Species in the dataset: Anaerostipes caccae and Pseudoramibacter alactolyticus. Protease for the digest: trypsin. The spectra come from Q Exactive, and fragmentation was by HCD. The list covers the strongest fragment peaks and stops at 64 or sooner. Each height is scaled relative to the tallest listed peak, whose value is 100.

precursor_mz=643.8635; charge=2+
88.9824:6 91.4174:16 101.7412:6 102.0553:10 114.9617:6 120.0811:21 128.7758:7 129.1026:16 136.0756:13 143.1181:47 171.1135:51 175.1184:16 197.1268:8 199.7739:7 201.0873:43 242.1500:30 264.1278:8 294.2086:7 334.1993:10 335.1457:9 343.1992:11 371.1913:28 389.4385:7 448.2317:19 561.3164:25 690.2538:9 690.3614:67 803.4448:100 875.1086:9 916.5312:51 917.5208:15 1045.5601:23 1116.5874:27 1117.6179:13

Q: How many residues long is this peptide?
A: 11 residues long.

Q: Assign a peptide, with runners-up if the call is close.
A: GLAEILEILC(cam)R
Estimated probability: 99%
Other contenders: -

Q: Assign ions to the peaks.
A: y1+ (175.1184) | y2+ (335.1457) | y3+ (448.2317) | y4+ (561.3164) | y5+ (690.3614) | y6+ (803.4448) | y7+ (916.5312) | y8+ (1045.5601) | y9+ (1116.5874) | b2+ (171.1135) | b3+ (242.1500) | b4+ (371.1913) | a2+ (143.1181) | a4+ (343.1992) | AE internal (201.0873) | Imm-E (102.0553)

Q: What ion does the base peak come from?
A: m/z 803.4448: y6+, the last 6 residues (LEILCR), charge 1+.

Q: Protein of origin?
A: Pyridinium-3,5-bisthiocarboxylic acid mononucleotide nickel insertion protein (larC, B0MEE6, Anaerostipes caccae), residues 102 to 112.

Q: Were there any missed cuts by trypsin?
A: Zero missed sites.

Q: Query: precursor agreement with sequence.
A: Against the calculated m/z of 643.8605, the error is +4.7 ppm.